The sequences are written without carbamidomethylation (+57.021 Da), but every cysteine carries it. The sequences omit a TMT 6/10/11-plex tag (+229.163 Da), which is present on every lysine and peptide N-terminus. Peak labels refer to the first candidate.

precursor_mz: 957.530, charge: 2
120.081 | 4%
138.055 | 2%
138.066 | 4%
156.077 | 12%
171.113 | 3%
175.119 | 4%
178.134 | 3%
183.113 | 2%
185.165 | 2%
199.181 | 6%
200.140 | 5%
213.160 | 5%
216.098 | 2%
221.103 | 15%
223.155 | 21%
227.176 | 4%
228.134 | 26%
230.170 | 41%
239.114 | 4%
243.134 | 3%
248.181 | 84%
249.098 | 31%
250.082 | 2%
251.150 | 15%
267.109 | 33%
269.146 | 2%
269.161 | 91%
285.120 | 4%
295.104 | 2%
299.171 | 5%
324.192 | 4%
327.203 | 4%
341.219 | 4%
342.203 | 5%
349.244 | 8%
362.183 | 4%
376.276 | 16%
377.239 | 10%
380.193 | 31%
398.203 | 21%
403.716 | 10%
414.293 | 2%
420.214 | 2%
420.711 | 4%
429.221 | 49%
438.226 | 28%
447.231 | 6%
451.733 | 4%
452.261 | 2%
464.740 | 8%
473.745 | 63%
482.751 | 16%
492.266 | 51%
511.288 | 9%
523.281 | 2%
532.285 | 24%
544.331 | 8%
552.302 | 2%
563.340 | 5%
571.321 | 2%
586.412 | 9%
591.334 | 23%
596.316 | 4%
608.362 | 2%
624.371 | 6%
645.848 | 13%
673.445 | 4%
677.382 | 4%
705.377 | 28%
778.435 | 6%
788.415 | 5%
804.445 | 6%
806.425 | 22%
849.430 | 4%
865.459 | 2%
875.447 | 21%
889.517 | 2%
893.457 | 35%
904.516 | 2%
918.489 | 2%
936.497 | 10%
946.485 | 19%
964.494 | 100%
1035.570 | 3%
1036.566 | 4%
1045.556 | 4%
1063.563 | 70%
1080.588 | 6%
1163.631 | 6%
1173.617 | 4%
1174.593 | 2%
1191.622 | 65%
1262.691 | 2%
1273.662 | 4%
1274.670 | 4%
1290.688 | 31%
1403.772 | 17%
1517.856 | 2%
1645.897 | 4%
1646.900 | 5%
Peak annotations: {"Imm-F": 120.081, "internal AV": 171.113, "internal VL-CO": 185.165, "internal LI-CO": 199.181, "internal VQ-CO": 200.140, "internal VL": 213.160, "internal NT": 216.098, "internal LI": 227.176, "internal VQ": 228.134, "tag ion": 230.170, "internal EH-CO": 239.114, "internal IE": 243.134, "internal EH-H2O": 249.098, "y_2-H2O": 251.150, "internal EH": 267.109, "y_2": 269.161, "internal AVQ": 299.171, "internal VQV": 327.203, "internal QVL": 341.219, "a_1": 349.244, "b_1": 377.239, "y_3-H2O": 380.193, "y_3": 398.203, "b_2": 492.266, "y_4": 511.288, "a_3": 563.340, "b_3": 591.334, "y_5": 624.371, "a_4": 677.382, "b_4": 705.377, "a_5": 778.435, "b_5-H2O": 788.415, "b_5": 806.425, "a_6": 865.459, "b_6-H2O": 875.447, "b_6": 893.457, "a_7": 936.497, "b_7-H2O": 946.485, "b_7": 964.494, "a_8": 1035.570, "a_8 isotope": 1036.566, "b_8-H2O": 1045.556, "b_8": 1063.563, "a_9": 1163.631, "b_9-H2O": 1173.617, "b_9-NH3": 1174.593, "b_9": 1191.622, "a_10": 1262.691, "b_10-NH3": 1273.662, "b_10-NH3 isotope": 1274.670, "b_10": 1290.688, "b_11": 1403.772, "b_13": 1645.897, "b_13 isotope": 1646.900}
Putative peptide: FDVNTSAVQVLIEHI, probability 99%
Modified residues: only the fixed ones
Calculated mass: 1913.0461 Da
Bond coverage: 13 of 14
Organism: Homo sapiens
Neutral mass: 1913.045 Da
Order not shown by the fragments: H14-I15

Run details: The sample comes from Homo sapiens. Sample conditions: material: lung tissue; clinical group: never-smoker lung adenocarcinoma without EGFR or ALK alteration; extract: tryptic peptides, high-pH reversed-phase fraction, global proteome; fraction: 23. The protease here was trypsin. Acquired on Q Exactive with HCD.